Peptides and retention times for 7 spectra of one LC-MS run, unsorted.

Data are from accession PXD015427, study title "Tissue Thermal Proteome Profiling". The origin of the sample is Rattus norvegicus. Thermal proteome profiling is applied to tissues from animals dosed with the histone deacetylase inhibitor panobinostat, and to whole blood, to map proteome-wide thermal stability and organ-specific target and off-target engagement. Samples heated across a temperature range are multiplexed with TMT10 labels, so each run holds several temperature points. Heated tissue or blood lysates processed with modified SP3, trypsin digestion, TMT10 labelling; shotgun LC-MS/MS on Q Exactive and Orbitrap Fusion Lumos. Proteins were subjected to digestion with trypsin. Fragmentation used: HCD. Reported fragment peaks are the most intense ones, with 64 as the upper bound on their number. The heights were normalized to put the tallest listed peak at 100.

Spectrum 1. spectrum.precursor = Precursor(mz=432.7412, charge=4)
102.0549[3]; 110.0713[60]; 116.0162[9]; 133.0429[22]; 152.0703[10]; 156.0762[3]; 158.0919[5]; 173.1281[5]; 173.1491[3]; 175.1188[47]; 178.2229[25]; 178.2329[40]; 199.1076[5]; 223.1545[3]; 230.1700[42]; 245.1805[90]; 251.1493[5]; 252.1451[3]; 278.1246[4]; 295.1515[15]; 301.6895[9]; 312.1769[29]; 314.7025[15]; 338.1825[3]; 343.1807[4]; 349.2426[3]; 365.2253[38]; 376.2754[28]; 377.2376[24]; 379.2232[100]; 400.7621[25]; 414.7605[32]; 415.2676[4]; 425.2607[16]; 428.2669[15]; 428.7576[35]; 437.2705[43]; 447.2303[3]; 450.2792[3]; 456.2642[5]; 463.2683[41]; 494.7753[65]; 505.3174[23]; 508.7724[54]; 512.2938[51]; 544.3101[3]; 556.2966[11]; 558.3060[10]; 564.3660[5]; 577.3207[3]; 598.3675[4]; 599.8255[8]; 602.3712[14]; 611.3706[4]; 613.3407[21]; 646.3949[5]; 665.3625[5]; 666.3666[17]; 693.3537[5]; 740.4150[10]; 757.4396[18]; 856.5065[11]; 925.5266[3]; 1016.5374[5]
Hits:
1) (+229.16)-RLEEVC(+57.02)VTSIHR (confidence 99%)
Assignments:
102.0549[3] immonium E; 110.0713[60] immonium H; 116.0162[9] none; 133.0429[22] immonium C(cam); 152.0703[10] none; 156.0762[3] none; 158.0919[5] y1-NH3; 173.1281[5] none; 173.1491[3] none; 175.1188[47] y1; 178.2229[25] none; 178.2329[40] none; 199.1076[5] none; 223.1545[3] IH-CO internal; 230.1700[42] cleaved tag; 245.1805[90] none; 251.1493[5] IH internal; 252.1451[3] none; 278.1246[4] none; 295.1515[15] y2-NH3; 301.6895[9] none; 312.1769[29] y2; 314.7025[15] b3^2; 338.1825[3] SIH internal; 343.1807[4] none; 349.2426[3] none; 365.2253[38] none; 376.2754[28] none; 377.2376[24] none; 379.2232[100] b4^2; 400.7621[25] none; 414.7605[32] none; 415.2676[4] none; 425.2607[16] y3; 428.2669[15] none; 428.7576[35] b5^2; 437.2705[43] none; 447.2303[3] none; 450.2792[3] none; 456.2642[5] none; 463.2683[41] none; 494.7753[65] none; 505.3174[23] none; 508.7724[54] b6^2; 512.2938[51] y4; 544.3101[3] none; 556.2966[11] none; 558.3060[10] b7^2; 564.3660[5] none; 577.3207[3] none; 598.3675[4] none; 599.8255[8] b8-H2O^2; 602.3712[14] none; 611.3706[4] b3-NH3; 613.3407[21] y5; 646.3949[5] none; 665.3625[5] none; 666.3666[17] none; 693.3537[5] none; 740.4150[10] b4-NH3; 757.4396[18] b4; 856.5065[11] b5; 925.5266[3] none; 1016.5374[5] b6
Eluted at 28.9 min

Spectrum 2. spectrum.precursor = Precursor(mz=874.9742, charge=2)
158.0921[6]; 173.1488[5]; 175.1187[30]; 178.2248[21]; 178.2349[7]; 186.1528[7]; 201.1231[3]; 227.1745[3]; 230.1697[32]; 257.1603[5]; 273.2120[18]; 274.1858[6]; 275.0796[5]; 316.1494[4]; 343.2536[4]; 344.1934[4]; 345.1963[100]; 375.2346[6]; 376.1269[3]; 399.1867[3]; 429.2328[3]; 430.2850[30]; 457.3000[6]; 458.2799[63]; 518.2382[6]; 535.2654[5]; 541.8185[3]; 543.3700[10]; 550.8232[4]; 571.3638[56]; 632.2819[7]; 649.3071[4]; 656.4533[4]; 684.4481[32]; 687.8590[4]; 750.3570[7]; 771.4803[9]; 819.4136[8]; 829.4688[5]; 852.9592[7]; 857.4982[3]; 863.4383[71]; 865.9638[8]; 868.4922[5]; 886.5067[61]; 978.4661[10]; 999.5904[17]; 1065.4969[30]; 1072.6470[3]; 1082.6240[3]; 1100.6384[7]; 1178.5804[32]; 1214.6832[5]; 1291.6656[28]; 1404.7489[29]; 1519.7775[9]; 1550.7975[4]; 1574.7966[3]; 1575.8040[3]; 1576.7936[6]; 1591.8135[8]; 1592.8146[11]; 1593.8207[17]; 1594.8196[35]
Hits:
1) (+229.16)-DILLSDLTNC(+57.02)TVR (confidence 99%)
Assignments:
158.0921[6] y1-NH3; 173.1488[5] none; 175.1187[30] y1; 178.2248[21] none; 178.2349[7] none; 186.1528[7] none; 201.1231[3] LS internal; 227.1745[3] IL internal; 230.1697[32] cleaved tag; 257.1603[5] y2-NH3; 273.2120[18] none; 274.1858[6] y2; 275.0796[5] NC(+57.02) internal; 316.1494[4] LSD internal; 343.2536[4] none; 344.1934[4] none; 345.1963[100] b1; 375.2346[6] y3; 376.1269[3] TNC(+57.02) internal; 399.1867[3] none; 429.2328[3] LLSD internal; 430.2850[30] a2; 457.3000[6] none; 458.2799[63] b2; 518.2382[6] y4-NH3; 535.2654[5] y4; 541.8185[3] none; 543.3700[10] a3; 550.8232[4] none; 571.3638[56] b3; 632.2819[7] y5-NH3; 649.3071[4] y5; 656.4533[4] a4; 684.4481[32] b4; 687.8590[4] none; 750.3570[7] y6; 771.4803[9] b5; 819.4136[8] none; 829.4688[5] none; 852.9592[7] none; 857.4982[3] none; 863.4383[71] y7; 865.9638[8] parent-H2O^2; 868.4922[5] b6-H2O; 886.5067[61] b6; 978.4661[10] y8; 999.5904[17] b7; 1065.4969[30] y9; 1072.6470[3] a8; 1082.6240[3] b8-H2O; 1100.6384[7] b8; 1178.5804[32] y10; 1214.6832[5] b9; 1291.6656[28] y11; 1404.7489[29] y12; 1519.7775[9] none; 1550.7975[4] none; 1574.7966[3] none; 1575.8040[3] none; 1576.7936[6] none; 1591.8135[8] none; 1592.8146[11] none; 1593.8207[17] none; 1594.8196[35] none
Eluted at 55.3 min

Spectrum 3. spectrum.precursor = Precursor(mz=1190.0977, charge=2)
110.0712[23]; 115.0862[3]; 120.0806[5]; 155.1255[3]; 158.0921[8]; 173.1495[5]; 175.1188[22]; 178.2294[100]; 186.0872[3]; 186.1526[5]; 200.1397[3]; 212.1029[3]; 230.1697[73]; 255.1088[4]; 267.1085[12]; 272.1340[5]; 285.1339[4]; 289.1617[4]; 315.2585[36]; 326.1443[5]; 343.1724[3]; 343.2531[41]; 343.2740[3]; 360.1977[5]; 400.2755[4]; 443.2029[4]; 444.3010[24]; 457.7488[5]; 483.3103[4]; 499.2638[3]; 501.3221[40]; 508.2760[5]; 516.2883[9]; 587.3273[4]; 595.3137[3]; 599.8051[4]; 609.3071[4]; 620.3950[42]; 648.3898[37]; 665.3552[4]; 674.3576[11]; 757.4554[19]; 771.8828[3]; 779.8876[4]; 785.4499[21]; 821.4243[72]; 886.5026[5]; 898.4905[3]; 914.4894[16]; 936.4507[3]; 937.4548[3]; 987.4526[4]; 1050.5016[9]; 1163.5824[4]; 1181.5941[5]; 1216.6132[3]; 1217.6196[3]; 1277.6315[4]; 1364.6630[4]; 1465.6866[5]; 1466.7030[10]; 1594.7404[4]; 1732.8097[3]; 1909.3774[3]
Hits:
1) (+229.16)-LTGFHETSNINDFSAGVANR (confidence 99%)
Assignments:
110.0712[23] immonium H; 115.0862[3] none; 120.0806[5] immonium F; 155.1255[3] none; 158.0921[8] y1-NH3; 173.1495[5] none; 175.1188[22] y1; 178.2294[100] none; 186.0872[3] AN internal; 186.1526[5] none; 200.1397[3] none; 212.1029[3] none; 230.1697[73] cleaved tag; 255.1088[4] none; 267.1085[12] HE internal; 272.1340[5] y2-NH3; 285.1339[4] FH internal; 289.1617[4] y2; 315.2585[36] a1; 326.1443[5] none; 343.1724[3] y3-NH3; 343.2531[41] b1; 343.2740[3] none; 360.1977[5] y3; 400.2755[4] none; 443.2029[4] TGFH internal; 444.3010[24] b2; 457.7488[5] none; 483.3103[4] b3-H2O; 499.2638[3] y5-NH3; 501.3221[40] b3; 508.2760[5] none; 516.2883[9] y5; 587.3273[4] y6; 595.3137[3] none; 599.8051[4] none; 609.3071[4] none; 620.3950[42] a4; 648.3898[37] b4; 665.3552[4] b10^2; 674.3576[11] y7; 757.4554[19] a5; 771.8828[3] none; 779.8876[4] b12^2; 785.4499[21] b5; 821.4243[72] y8; 886.5026[5] a6; 898.4905[3] none; 914.4894[16] b6; 936.4507[3] y9; 937.4548[3] y9 iso1; 987.4526[4] none; 1050.5016[9] y10; 1163.5824[4] y11; 1181.5941[5] parent-NH3^2; 1216.6132[3] b9; 1217.6196[3] b9 iso1; 1277.6315[4] y12; 1364.6630[4] y13; 1465.6866[5] y14; 1466.7030[10] none; 1594.7404[4] y15; 1732.8097[3] none; 1909.3774[3] none
Eluted at 41.7 min

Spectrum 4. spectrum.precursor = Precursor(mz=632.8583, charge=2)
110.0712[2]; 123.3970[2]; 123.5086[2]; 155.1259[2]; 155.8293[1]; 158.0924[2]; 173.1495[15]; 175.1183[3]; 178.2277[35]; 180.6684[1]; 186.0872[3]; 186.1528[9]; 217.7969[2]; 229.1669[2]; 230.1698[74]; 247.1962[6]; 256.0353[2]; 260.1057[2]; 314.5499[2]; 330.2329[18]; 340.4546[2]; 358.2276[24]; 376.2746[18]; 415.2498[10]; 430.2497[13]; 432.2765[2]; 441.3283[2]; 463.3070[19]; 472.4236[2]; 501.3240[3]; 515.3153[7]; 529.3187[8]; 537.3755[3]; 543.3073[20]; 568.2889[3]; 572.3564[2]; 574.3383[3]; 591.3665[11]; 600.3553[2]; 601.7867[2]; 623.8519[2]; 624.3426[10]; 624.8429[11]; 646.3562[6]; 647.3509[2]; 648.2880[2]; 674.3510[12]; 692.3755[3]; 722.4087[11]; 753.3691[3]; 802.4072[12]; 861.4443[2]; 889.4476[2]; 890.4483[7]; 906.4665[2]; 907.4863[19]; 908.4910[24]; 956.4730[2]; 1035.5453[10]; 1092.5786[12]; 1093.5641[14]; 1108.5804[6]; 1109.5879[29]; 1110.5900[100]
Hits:
1) (+229.16)-QGQMQSK(+229.16) (confidence 99%)
Assignments:
110.0712[2] none; 123.3970[2] none; 123.5086[2] none; 155.1259[2] none; 155.8293[1] none; 158.0924[2] none; 173.1495[15] none; 175.1183[3] none; 178.2277[35] none; 180.6684[1] none; 186.0872[3] none; 186.1528[9] none; 217.7969[2] none; 229.1669[2] none; 230.1698[74] cleaved tag; 247.1962[6] none; 256.0353[2] none; 260.1057[2] none; 314.5499[2] none; 330.2329[18] a1; 340.4546[2] none; 358.2276[24] b1; 376.2746[18] y1; 415.2498[10] b2; 430.2497[13] none; 432.2765[2] none; 441.3283[2] none; 463.3070[19] y2; 472.4236[2] none; 501.3240[3] none; 515.3153[7] a3; 529.3187[8] none; 537.3755[3] none; 543.3073[20] b3; 568.2889[3] none; 572.3564[2] none; 574.3383[3] y3-NH3; 591.3665[11] y3; 600.3553[2] none; 601.7867[2] none; 623.8519[2] parent-H2O^2; 624.3426[10] parent-NH3^2; 624.8429[11] parent-NH3^2 iso1; 646.3562[6] a4; 647.3509[2] none; 648.2880[2] none; 674.3510[12] b4; 692.3755[3] none; 722.4087[11] y4; 753.3691[3] none; 802.4072[12] b5; 861.4443[2] a6; 889.4476[2] b6; 890.4483[7] y6-NH3; 906.4665[2] none; 907.4863[19] y6; 908.4910[24] none; 956.4730[2] none; 1035.5453[10] none; 1092.5786[12] none; 1093.5641[14] none; 1108.5804[6] none; 1109.5879[29] none; 1110.5900[100] none
Eluted at 18.2 min

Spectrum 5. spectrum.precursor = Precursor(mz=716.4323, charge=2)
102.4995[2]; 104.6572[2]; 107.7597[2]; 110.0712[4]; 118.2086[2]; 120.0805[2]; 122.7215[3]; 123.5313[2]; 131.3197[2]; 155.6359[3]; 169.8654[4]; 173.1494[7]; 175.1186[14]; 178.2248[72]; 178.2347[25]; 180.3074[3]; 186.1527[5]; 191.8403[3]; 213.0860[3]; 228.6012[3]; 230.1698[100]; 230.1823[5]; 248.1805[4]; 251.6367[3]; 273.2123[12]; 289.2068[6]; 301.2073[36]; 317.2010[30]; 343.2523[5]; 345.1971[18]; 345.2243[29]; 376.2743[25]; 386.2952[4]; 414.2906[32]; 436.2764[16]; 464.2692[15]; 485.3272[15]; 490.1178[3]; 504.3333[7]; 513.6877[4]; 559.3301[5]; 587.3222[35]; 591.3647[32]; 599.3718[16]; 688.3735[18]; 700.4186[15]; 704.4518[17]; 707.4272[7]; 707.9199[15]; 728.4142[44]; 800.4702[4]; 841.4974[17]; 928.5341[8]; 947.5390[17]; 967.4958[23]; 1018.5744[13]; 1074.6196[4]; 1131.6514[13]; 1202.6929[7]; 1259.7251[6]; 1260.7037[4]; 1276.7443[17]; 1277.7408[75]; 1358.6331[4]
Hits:
1) (+229.16)-ALANEISQK(+229.16) (confidence 99%)
Assignments:
102.4995[2] none; 104.6572[2] none; 107.7597[2] none; 110.0712[4] none; 118.2086[2] none; 120.0805[2] none; 122.7215[3] none; 123.5313[2] none; 131.3197[2] none; 155.6359[3] none; 169.8654[4] none; 173.1494[7] none; 175.1186[14] none; 178.2248[72] none; 178.2347[25] none; 180.3074[3] none; 186.1527[5] none; 191.8403[3] none; 213.0860[3] none; 228.6012[3] none; 230.1698[100] cleaved tag; 230.1823[5] none; 248.1805[4] none; 251.6367[3] none; 273.2123[12] a1; 289.2068[6] none; 301.2073[36] b1; 317.2010[30] none; 343.2523[5] none; 345.1971[18] none; 345.2243[29] none; 376.2743[25] y1; 386.2952[4] a2; 414.2906[32] b2; 436.2764[16] none; 464.2692[15] none; 485.3272[15] b3; 490.1178[3] none; 504.3333[7] y2; 513.6877[4] none; 559.3301[5] none; 587.3222[35] none; 591.3647[32] y3; 599.3718[16] b4; 688.3735[18] none; 700.4186[15] a5; 704.4518[17] y4; 707.4272[7] parent-H2O^2; 707.9199[15] parent-NH3^2; 728.4142[44] b5; 800.4702[4] none; 841.4974[17] b6; 928.5341[8] b7; 947.5390[17] y6; 967.4958[23] none; 1018.5744[13] y7; 1074.6196[4] none; 1131.6514[13] y8; 1202.6929[7] none; 1259.7251[6] none; 1260.7037[4] none; 1276.7443[17] none; 1277.7408[75] none; 1358.6331[4] none
Eluted at 36.0 min

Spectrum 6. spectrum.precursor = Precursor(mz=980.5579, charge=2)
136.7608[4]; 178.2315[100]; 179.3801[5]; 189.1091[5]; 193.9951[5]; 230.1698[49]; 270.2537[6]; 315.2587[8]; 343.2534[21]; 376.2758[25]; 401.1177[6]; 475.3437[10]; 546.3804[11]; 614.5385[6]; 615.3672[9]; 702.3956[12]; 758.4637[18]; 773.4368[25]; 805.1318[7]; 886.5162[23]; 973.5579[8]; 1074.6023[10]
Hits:
1) (+229.16)-LSGQSAISTQPDAVK(+229.16) (confidence 99%)
Assignments:
136.7608[4] none; 178.2315[100] none; 179.3801[5] none; 189.1091[5] none; 193.9951[5] none; 230.1698[49] cleaved tag; 270.2537[6] none; 315.2587[8] a1; 343.2534[21] b1; 376.2758[25] y1; 401.1177[6] none; 475.3437[10] y2; 546.3804[11] y3; 614.5385[6] none; 615.3672[9] b4; 702.3956[12] b5; 758.4637[18] y5; 773.4368[25] b6; 805.1318[7] none; 886.5162[23] b7; 973.5579[8] b8; 1074.6023[10] b9
Eluted at 36.5 min

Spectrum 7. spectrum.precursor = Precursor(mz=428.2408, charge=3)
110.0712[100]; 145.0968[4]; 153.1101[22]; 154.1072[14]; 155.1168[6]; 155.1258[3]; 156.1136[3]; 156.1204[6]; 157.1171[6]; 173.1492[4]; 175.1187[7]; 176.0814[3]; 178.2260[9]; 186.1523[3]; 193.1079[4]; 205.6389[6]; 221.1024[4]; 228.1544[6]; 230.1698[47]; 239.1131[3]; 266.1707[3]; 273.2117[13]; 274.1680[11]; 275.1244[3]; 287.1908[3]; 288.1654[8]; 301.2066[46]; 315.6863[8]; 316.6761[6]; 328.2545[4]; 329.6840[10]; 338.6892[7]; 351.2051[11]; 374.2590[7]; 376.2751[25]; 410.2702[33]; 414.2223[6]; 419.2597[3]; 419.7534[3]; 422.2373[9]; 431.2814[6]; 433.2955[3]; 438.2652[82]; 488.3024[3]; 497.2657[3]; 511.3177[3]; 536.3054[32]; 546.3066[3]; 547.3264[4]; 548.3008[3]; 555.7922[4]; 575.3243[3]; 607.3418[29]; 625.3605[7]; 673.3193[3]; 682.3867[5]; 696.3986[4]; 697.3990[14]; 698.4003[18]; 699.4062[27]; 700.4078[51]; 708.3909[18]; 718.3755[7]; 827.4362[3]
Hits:
1) (+229.16)-AHHTAC(+57.02)K(+229.16) (confidence 99%)
Assignments:
110.0712[100] immonium H; 145.0968[4] none; 153.1101[22] none; 154.1072[14] none; 155.1168[6] none; 155.1258[3] none; 156.1136[3] none; 156.1204[6] none; 157.1171[6] none; 173.1492[4] none; 175.1187[7] none; 176.0814[3] none; 178.2260[9] none; 186.1523[3] none; 193.1079[4] none; 205.6389[6] none; 221.1024[4] HT-H2O internal; 228.1544[6] none; 230.1698[47] cleaved tag; 239.1131[3] HT internal; 266.1707[3] none; 273.2117[13] a1; 274.1680[11] none; 275.1244[3] HH internal; 287.1908[3] none; 288.1654[8] b3^2; 301.2066[46] b1; 315.6863[8] none; 316.6761[6] none; 328.2545[4] none; 329.6840[10] b4-H2O^2; 338.6892[7] b4^2; 351.2051[11] none; 374.2590[7] none; 376.2751[25] y1; 410.2702[33] a2; 414.2223[6] y5-H2O^2; 419.2597[3] none; 419.7534[3] none; 422.2373[9] parent-H2O^3; 431.2814[6] none; 433.2955[3] none; 438.2652[82] b2; 488.3024[3] none; 497.2657[3] none; 511.3177[3] none; 536.3054[32] y2; 546.3066[3] none; 547.3264[4] a3; 548.3008[3] none; 555.7922[4] none; 575.3243[3] b3; 607.3418[29] y3; 625.3605[7] none; 673.3193[3] none; 682.3867[5] none; 696.3986[4] none; 697.3990[14] none; 698.4003[18] none; 699.4062[27] none; 700.4078[51] none; 708.3909[18] y4; 718.3755[7] none; 827.4362[3] y5-H2O
Eluted at 14.0 min